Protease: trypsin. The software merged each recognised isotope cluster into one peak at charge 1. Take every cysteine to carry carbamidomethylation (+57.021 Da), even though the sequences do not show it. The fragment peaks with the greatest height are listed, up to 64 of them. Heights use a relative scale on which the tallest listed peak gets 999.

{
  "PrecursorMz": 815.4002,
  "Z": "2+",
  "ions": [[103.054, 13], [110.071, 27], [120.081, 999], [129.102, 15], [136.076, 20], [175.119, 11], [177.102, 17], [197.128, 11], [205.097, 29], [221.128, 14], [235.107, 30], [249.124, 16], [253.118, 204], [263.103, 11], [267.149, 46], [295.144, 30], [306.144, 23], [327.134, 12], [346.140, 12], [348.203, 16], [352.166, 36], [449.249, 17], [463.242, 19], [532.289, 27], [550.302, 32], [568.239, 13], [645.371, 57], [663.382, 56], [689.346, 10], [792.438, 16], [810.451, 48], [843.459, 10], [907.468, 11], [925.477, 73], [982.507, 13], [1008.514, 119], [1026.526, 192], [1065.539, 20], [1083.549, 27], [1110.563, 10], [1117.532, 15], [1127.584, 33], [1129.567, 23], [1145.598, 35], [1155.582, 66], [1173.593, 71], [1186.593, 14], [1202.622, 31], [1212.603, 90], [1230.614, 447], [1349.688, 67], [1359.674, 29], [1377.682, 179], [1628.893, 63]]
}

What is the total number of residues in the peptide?
Length: 14 residues.

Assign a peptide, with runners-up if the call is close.
PLHTTIFDTFGFFS (99%)

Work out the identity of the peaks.
253.12	y(2)
348.20	b(3)
449.25	b(4)
550.30	b(5)
663.38	b(6)
810.45	b(7)
925.48	b(8)
463.24	b(8)++
1026.53	b(9)
1173.59	b(10)
1230.61	b(11)
1377.68	b(12)
689.35	b(12)++
235.11	y(2)-H2O
532.29	b(5)-H2O
645.37	b(6)-H2O
792.44	b(7)-H2O
907.47	b(8)-H2O
1008.51	b(9)-H2O
1155.58	b(10)-H2O
1212.60	b(11)-H2O
1359.67	b(12)-H2O
1145.60	a(10)
1202.62	a(11)
1349.69	a(12)
177.10	internal FG-CO
205.10	internal FG
221.13	internal TF-CO
249.12	internal TF
263.10	internal FD
267.15	internal FF-CO
295.14	internal FF
306.14	internal TFG
352.17	internal FGF
110.07	imm. H
120.08	imm. F

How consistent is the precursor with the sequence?
That is an error of -1.0 ppm, since the calculated m/z is 815.4010.

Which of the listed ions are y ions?
y2.